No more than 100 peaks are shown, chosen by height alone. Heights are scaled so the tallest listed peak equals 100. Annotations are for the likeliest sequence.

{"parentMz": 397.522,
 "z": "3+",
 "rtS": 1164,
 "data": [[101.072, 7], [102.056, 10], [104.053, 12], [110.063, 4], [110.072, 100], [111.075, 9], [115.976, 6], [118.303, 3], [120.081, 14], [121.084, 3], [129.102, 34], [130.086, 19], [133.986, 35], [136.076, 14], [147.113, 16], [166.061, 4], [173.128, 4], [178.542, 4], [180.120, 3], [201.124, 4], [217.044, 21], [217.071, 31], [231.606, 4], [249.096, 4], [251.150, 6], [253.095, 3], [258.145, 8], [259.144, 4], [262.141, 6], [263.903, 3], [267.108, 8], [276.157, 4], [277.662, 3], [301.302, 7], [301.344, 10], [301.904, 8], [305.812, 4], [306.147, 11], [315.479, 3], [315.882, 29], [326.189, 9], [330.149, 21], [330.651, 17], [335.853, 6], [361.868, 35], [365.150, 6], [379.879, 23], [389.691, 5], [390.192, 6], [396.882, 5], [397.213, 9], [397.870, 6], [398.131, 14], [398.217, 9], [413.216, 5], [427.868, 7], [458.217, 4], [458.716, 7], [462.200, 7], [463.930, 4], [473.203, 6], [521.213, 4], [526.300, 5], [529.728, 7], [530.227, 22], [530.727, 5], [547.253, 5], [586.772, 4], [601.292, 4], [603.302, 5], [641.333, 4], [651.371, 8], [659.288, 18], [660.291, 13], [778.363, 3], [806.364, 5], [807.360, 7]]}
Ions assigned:
101.07,imm(Q)
129.10,y1-H2O+
130.09,y1-NH3+
136.08,imm(Y)
147.11,y1+
231.61,y4++
262.14,y2+
365.15,y3+
462.20,y4+
601.29,b5+
Rank 1: KPPYDQPCDK
Confidence: good, 90%
Lower-ranked matches: n/a
Calculated mass: 1189.5438 Da
Cleavages seen: 5 of 9
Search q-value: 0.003
Protein: MAGUK p55 subfamily member 3 (Mpp3, O88910)
Position in protein: 313-322
Observed mass: 1189.544 Da

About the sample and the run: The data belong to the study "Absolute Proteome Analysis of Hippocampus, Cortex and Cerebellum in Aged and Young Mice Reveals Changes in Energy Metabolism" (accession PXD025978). The specimen is from Mus musculus. Sample conditions: strain: C57BL/10J; extract: SDS lysate, MED FASP LysC and trypsin digest. The proteins underwent trypsin digestion. Instrument: Q Exactive HF, HCD.